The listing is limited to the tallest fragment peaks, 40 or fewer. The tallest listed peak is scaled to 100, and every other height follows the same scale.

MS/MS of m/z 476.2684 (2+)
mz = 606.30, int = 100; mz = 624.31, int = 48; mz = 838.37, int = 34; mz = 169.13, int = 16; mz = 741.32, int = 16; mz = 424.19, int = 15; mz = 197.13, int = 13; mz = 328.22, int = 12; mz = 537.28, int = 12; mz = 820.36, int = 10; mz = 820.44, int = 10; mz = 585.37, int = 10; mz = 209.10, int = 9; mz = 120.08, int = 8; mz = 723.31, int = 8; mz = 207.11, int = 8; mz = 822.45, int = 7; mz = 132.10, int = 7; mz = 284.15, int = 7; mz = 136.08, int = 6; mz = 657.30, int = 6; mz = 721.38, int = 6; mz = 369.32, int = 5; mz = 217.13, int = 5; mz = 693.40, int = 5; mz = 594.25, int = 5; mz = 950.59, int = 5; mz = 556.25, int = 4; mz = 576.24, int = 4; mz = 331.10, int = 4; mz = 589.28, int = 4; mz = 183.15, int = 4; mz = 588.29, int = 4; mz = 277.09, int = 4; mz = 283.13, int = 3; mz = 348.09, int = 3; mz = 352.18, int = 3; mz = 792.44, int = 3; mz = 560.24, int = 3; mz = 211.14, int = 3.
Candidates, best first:
  HASQLSPVL (prob. 0.99)
Precursor error: +3.9 ppm
Cleavages seen: 6 of 8
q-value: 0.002
Source protein: Zinc finger CCCH domain-containing protein 3 (ZC3H3, Q8IXZ2)
Protein positions: 403-411
Observed mass: 950.522 Da
Peaks accounted for: 132.10 is y1, 169.13 is internal PV-CO, 197.13 is internal PV, 209.10 is b2, 328.22 is y3, 352.18 is b7-H2O²⁺, 424.19 is b4, 537.28 is b5, 606.30 is b6-H2O, 624.31 is b6, 721.38 is b7, 792.44 is a8, 820.44 is b8

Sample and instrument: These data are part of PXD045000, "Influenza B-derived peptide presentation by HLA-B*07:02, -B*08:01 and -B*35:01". The specimen is from Homo sapiens. Sample conditions: strain: C1R.B*35:01; material: B-lymphoblastoid cells; genotype: transfected with HLA-B*35:01; treatment: uninfected; extract: HLA class I peptides immunopurified with W6/32 antibody; fraction: pool 7. The peptides went into the measurement without being digested by a protease. These spectra were measured on Q Exactive.